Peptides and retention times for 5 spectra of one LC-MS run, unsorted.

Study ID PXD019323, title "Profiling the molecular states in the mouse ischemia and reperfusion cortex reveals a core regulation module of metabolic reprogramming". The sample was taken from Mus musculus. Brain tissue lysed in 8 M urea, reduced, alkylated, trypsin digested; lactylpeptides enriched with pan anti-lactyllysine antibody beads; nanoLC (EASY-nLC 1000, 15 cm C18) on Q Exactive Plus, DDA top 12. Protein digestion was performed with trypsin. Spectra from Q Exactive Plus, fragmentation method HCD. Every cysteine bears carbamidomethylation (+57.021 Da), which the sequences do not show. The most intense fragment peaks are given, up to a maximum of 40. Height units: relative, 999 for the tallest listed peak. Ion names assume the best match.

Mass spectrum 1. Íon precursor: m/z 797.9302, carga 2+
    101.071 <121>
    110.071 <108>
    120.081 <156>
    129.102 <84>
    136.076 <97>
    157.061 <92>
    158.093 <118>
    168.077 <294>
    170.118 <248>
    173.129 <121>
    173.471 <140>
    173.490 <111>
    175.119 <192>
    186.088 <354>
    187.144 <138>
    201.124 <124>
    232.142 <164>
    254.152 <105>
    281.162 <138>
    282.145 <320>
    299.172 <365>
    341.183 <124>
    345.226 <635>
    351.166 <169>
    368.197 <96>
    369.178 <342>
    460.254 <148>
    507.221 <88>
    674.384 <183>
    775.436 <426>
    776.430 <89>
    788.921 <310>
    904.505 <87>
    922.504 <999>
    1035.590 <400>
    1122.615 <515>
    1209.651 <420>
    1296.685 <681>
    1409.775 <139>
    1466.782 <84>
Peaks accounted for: y1 +R = 175.119, y2 +G = 232.142, y3 +L = 345.226, y4 +D = 460.254, y5 +K[hydroxyisobutyryl] = 674.384, y6 +T = 775.436, y7 +F = 922.504, y8 +I = 1035.590, y9 +S = 1122.615, y10 +S = 1209.651, y11 +S = 1296.685, y12 +L = 1409.775, y13 +G = 1466.782, b2 +QG = 186.088, b3 +L = 299.172, b2-H2O = 168.077, b3-H2O = 281.162, b3-NH3 = 282.145, b4-H2O = 368.197, b4-NH3 = 369.178, a1 = 101.071, a2 = 158.093, precursor-H2O++ = 788.921, int. LS-CO = 173.129, int. LS = 201.124, Imm-F = 120.081
Interpretation: QGLSSSIFTK[hydroxyisobutyryl]DLGR
Confidence: fairly high
Other possibilities: none found
RT: 34.8 min

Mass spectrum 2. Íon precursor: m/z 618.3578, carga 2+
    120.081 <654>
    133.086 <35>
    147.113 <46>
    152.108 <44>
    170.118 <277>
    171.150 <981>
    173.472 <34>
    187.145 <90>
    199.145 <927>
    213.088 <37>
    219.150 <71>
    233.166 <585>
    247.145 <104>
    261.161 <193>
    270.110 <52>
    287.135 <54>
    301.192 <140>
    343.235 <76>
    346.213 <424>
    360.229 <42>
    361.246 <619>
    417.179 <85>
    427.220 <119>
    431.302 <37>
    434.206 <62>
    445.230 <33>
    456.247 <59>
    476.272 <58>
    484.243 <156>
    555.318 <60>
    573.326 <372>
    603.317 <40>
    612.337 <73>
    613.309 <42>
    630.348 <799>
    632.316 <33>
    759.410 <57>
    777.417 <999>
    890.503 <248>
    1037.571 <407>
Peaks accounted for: y1 +K = 147.113, y2 +K[hydroxyisobutyryl] = 361.246, y3 +D = 476.272, y4 +P = 573.326, y5 +G = 630.348, y6 +F = 777.417, y7 +I = 890.503, y8 +F = 1037.571, b2 +VV = 199.145, b3 +F = 346.213, y2-H2O = 343.235, y4-H2O = 555.318, y5-H2O = 612.337, y6-H2O = 759.410, a2 = 171.150, int. PD = 213.088, int. VF-CO = 219.150, int. FI-CO = 233.166, int. VF = 247.145, int. FI = 261.161, int. GPD = 270.110, int. VFI = 360.229, int. FGPD = 417.179, int. PDK[hydroxyisobutyryl] = 427.220, int. GPDK[hydroxyisobutyryl] = 484.243, Imm-F = 120.081
Interpretation: VVFIFGPDK[hydroxyisobutyryl]K
Confidence: fairly high
Other possibilities: none found
RT: 36.2 min

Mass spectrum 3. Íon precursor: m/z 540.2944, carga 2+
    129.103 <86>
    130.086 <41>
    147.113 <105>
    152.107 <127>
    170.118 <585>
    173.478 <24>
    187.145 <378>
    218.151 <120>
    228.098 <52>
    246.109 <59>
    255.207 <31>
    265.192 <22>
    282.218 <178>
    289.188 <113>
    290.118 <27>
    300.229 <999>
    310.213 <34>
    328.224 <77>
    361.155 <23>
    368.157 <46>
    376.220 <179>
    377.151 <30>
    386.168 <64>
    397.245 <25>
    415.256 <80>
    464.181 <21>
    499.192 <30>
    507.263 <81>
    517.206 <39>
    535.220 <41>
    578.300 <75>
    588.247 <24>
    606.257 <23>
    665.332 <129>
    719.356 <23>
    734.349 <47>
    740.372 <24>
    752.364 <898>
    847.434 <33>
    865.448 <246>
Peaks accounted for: y1 +K = 147.113, y2 +A = 218.151, y3 +A = 289.188, y4 +S = 376.220, y5 +M = 507.263, y6 +A = 578.300, y7 +S = 665.332, y8 +S = 752.364, y9 +L = 865.448, b2 +K[hydroxyisobutyryl]L = 328.224, b3 +S = 415.256, y1-H2O = 129.103, y1-NH3 = 130.086, y8-H2O = 734.349, y9-H2O = 847.434, b2-H2O = 310.213, b3-H2O = 397.245, a1 = 187.145, a2 = 300.229, int. SSA-H2O = 228.098, int. SSA = 246.109, int. SAM = 290.118, int. AMSA = 361.155, int. SSAM = 377.151
Interpretation: K[hydroxyisobutyryl]LSSAMSAAK
Confidence: fairly high
Other possibilities: none found
RT: 12.3 min

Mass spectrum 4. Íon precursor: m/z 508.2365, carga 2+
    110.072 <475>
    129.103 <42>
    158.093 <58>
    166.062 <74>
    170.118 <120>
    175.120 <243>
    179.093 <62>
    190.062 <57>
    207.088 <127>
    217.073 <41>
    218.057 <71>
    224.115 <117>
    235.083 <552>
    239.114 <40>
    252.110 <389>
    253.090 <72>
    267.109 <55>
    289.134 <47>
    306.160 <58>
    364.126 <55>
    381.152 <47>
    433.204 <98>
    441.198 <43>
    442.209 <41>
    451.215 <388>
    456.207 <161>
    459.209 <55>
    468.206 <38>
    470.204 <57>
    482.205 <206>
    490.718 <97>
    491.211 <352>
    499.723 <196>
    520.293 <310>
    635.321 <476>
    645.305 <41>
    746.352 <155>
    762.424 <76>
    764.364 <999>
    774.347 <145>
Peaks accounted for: y1 +R = 175.120, y2 +M = 306.160, y3 +K[hydroxyisobutyryl] = 520.293, y4 +D = 635.321, y5 +E = 764.364, y6++ +H = 451.215, b2 +NH = 252.110, b3 +E = 381.152, y1-NH3 = 158.093, y2-NH3 = 289.134, y5-H2O = 746.352, y6-H2O++ = 442.209, b2-NH3 = 235.083, b3-NH3 = 364.126, a2 = 224.115, precursor-NH3++ = 499.723, int. HE-CO = 239.114, int. HE = 267.109, int. EDK[hydroxyisobutyryl]-H2O = 441.198, int. EDK[hydroxyisobutyryl] = 459.209, Imm-H = 110.072
Interpretation: NHEDK[hydroxyisobutyryl]MR
Confidence: fairly high
Other possibilities: none found
RT: 5.5 min

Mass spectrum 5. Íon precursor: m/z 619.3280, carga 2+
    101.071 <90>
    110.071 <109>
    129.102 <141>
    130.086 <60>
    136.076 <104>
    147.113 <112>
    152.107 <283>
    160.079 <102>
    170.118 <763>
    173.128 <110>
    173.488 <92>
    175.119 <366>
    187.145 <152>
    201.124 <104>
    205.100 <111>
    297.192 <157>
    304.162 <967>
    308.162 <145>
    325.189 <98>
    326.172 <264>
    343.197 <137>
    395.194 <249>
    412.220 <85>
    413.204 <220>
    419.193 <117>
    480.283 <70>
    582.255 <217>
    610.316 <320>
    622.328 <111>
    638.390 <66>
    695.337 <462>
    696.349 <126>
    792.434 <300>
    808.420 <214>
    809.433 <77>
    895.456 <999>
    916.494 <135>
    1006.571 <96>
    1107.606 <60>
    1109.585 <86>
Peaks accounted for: y1 +R = 175.119, y2 +E = 304.162, y3 +D = 419.193, y4 +Y = 582.255, y5 +L = 695.337, y6 +I = 808.420, y7 +S = 895.456, y8 +K[hydroxyisobutyryl] = 1109.585, b2 +QK[hydroxyisobutyryl] = 343.197, b2-H2O = 325.189, b2-NH3 = 326.172, b3-H2O = 412.220, b3-NH3 = 413.204, b5-H2O = 638.390, a1 = 101.071, precursor-H2O++ = 610.316, int. SI-CO = 173.128, int. SI = 201.124, Imm-Y = 136.076
Interpretation: QK[hydroxyisobutyryl]SILYDER
Confidence: fairly high
Other possibilities: none found
RT: 19.8 min